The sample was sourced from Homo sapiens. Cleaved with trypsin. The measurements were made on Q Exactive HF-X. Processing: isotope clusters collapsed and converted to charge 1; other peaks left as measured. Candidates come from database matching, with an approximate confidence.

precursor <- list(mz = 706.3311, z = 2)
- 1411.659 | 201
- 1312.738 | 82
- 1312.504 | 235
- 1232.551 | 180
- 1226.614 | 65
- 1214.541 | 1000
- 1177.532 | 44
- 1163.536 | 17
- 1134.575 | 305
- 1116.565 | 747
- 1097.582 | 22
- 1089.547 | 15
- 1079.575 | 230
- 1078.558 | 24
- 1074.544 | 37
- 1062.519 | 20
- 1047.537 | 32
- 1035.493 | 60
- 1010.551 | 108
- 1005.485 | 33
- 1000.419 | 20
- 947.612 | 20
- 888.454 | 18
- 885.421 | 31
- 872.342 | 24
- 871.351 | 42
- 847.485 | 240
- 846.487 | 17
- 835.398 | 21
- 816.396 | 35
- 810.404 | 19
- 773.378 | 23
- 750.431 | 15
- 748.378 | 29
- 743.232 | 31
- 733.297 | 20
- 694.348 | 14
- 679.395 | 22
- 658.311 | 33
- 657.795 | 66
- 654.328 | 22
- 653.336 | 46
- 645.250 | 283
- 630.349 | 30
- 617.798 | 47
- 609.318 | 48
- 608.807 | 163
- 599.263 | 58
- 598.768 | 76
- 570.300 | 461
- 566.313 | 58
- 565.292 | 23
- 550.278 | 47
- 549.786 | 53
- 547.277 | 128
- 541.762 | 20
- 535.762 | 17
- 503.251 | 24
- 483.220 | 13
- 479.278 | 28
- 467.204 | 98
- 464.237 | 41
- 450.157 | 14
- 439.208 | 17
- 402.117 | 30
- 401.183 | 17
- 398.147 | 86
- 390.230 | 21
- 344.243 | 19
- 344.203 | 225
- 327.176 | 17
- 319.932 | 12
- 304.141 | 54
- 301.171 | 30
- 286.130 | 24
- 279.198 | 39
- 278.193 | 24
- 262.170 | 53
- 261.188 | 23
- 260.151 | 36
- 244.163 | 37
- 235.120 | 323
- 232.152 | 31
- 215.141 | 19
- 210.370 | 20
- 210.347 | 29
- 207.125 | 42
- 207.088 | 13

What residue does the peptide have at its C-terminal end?
Lysine, written K.

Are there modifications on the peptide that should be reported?
Yes; phosphorylation on S3 and a SILAC label on K12.

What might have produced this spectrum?
PHS(ph)YPALSAEQK(+4)
Estimated probability: 0.99
Competing matches: none

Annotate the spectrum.
207.125 -> a2, 235.120 -> b2, 261.188 -> y2-H2O, 262.170 -> y2-NH3, 279.198 -> y2, 304.141 -> b3-H3PO4, 390.230 -> y3-H2O, 402.117 -> b3, 467.204 -> b8++, 479.278 -> y4, 566.313 -> y5, 679.395 -> y6, 748.378 -> b7-H3PO4, 750.431 -> y7, 847.485 -> y8, 1010.551 -> y9, 1035.493 -> b10-H3PO4, 1079.575 -> y10-H3PO4, 1411.659 -> p

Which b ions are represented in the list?
b2, b3 and b8.

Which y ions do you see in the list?
y2, y4, y5, y6, y7, y8 and y9.

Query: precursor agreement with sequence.
Using the theoretical m/z of 706.3314, one obtains an error of -0.4 ppm.